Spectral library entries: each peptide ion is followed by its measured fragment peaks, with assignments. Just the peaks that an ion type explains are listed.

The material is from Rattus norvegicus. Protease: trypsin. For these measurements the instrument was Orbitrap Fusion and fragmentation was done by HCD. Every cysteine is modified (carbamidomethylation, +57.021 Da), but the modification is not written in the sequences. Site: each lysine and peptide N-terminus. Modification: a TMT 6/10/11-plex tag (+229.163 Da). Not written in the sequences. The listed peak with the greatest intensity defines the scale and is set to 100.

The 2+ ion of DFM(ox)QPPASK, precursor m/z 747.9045
BEGIN PEAKS
230.1701 58.5 [intact tag]
266.1498 4.0 [internal PPA]
317.2024 9.2 [a1+]
345.1974 50.8 [b1+]
364.7294 5.2 [y5++]
376.2765 18.2 [y1+]
463.3082 22.0 [y2+]
464.2709 54.6 [a2+]
492.2658 33.9 [b2+]
534.3450 12.3 [y3+]
575.3030 35.3 [b3-CH4SO+]
631.3983 44.8 [y4+]
639.3019 7.6 [b3+]
703.3617 43.1 [b4-CH4SO+]
715.9061 49.2 [prec-CH4SO++]
728.4508 100.0 [y5+]
839.4838 10.9 [y6-NH3+]
939.5461 5.7 [y7-CH4SO+]
END PEAKS
Probability correct: 0.99

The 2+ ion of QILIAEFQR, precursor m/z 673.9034
BEGIN PEAKS
120.0807 43.7 [imm. F]
158.0923 10.2 [y1-NH3+]
175.1189 57.8 [y1+]
201.0870 7.5 [internal AE]
230.1701 100.0 [intact tag]
276.1342 13.0 [internal FQ]
286.1510 13.2 [y2-NH3+]
330.2341 28.4 [a1+]
358.2291 68.5 [b1+]
433.2191 11.4 [y3-NH3+]
443.3183 10.6 [a2+]
450.2458 32.3 [y3+]
471.3133 48.8 [b2+]
584.3971 80.5 [b3+]
650.3253 12.9 [y5+]
697.4811 46.6 [b4+]
763.4091 15.4 [y6+]
768.5181 36.5 [b5+]
876.4926 31.3 [y7+]
897.5601 33.2 [b6+]
989.5760 32.6 [y8+]
END PEAKS
Probability correct: 0.99

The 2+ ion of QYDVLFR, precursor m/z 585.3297
BEGIN PEAKS
120.0807 26.1 [imm. F]
158.0924 12.4 [y1-NH3+]
175.1189 45.9 [y1+]
230.1702 26.2 [intact tag]
305.1611 22.6 [y2-NH3+]
322.1876 6.8 [y2+]
330.2341 11.4 [a1+]
358.2292 26.5 [b1+]
378.1664 7.4 [internal YDV]
418.2450 6.8 [y3-NH3+]
435.2717 5.2 [y3+]
521.2925 10.4 [b2+]
534.3400 53.9 [y4+]
636.3195 100.0 [b3+]
649.3670 5.1 [y5+]
707.3928 5.5 [a4+]
735.3876 45.2 [b4+]
812.4300 11.7 [y6+]
848.4716 22.0 [b5+]
END PEAKS
Probability correct: 0.99

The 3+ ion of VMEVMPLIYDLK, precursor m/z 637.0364
BEGIN PEAKS
136.0757 15.4 [imm. Y]
183.1492 23.0 [internal PL-CO]
211.1442 14.3 [internal PL]
230.1703 21.8 [intact tag]
251.1028 3.1 [internal YD-CO]
279.0977 2.9 [internal YD]
301.2441 4.6 [a1+]
324.2285 2.7 [internal PLI]
329.2390 11.9 [b1+]
342.1850 2.2 [internal MPL]
376.2766 42.2 [y1+]
460.2797 10.9 [b2+]
489.3604 58.8 [y2+]
561.3276 9.1 [a3+]
586.3768 2.3 [y3-H2O+]
589.3223 75.2 [b3+]
604.3876 39.7 [y3+]
660.3961 12.8 [a4+]
670.3799 3.1 [b4-H2O+]
688.3907 97.5 [b4+]
767.4506 48.5 [y4+]
791.4368 7.6 [a5+]
801.4208 4.4 [b5-H2O+]
819.4307 100.0 [b5+]
880.5347 13.9 [y5+]
916.4838 9.6 [b6+]
993.6178 2.5 [y6+]
1001.5719 7.3 [a7+]
1029.5675 24.1 [b7+]
1090.6704 3.4 [y7+]
END PEAKS
Probability correct: 0.99

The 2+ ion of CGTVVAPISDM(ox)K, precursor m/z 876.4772
BEGIN PEAKS
230.1700 100.0 [intact tag]
298.1758 5.9 [internal PIS]
362.2061 23.5 [a1+]
376.2762 21.9 [y1+]
390.2012 29.8 [b1+]
447.2227 17.2 [b2+]
459.3130 50.9 [y2-CH4SO+]
520.2754 29.7 [a3+]
530.2601 11.7 [b3-H2O+]
548.2701 79.9 [b3+]
574.3405 6.5 [y3-CH4SO+]
619.3433 29.3 [a4+]
629.3275 10.1 [b4-H2O+]
647.3389 76.4 [b4+]
661.3718 14.2 [y4-CH4SO+]
718.4122 14.3 [a5+]
746.4070 43.8 [b5+]
774.4565 4.7 [y5-CH4SO+]
789.4478 5.3 [a6+]
817.4438 29.7 [b6+]
871.5081 21.3 [y6-CH4SO+]
872.5109 22.8 [y6-CH4SO+ M+1]
942.5459 9.0 [y7-CH4SO+]
END PEAKS
Probability correct: 0.99